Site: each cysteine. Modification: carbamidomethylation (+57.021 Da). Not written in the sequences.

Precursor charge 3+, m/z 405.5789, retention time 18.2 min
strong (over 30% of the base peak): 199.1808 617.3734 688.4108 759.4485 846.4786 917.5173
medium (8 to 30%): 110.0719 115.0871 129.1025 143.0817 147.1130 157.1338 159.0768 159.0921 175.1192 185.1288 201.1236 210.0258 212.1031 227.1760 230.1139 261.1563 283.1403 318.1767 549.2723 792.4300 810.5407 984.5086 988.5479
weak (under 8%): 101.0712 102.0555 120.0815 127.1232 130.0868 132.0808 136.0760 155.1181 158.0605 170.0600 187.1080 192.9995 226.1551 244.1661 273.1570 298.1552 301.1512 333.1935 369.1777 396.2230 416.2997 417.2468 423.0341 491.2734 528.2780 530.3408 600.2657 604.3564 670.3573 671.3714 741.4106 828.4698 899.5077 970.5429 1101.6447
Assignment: ILAASAASNLKR
Confidence: very high
Other candidates: none close
Modifications: none
Precursor mass error: +0.5 ppm
Share of listed intensity explained: 66%
Backbone bonds with an ion: 10 of 11
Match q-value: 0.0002
From protein: Aldehyde dehydrogenase, mitochondrial, putative (ACA1_280650, L8H998)
Residues: 291-302
Protein's organism: Acanthamoeba castellanii
Matched peaks: 115.09 [internal-AA-CO], 143.08 [internal-AA], 157.13 [internal-LA-CO], 159.08 [internal-AS], 175.12 [y1], 185.13 [internal-LA], 199.18 [a2], 212.10 [internal-AAS-H2O], 227.18 [b2], 230.11 [internal-AAS], 301.15 [internal-AASA], 416.30 [y3], 530.34 [y4], 617.37 [y5], 688.41 [y6], 759.45 [y7], 828.47 [y8-H2O], 846.48 [y8], 899.51 [y9-H2O], 917.52 [y9], 970.54 [y10-H2O], 988.55 [y10], 1101.64 [y11]

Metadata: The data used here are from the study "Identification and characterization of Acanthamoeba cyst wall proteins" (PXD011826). Material from Acanthamoeba castellanii str. Neff was analysed. Sample conditions: strain: Neff; material: purified mature cyst walls. enzyme=trypsin.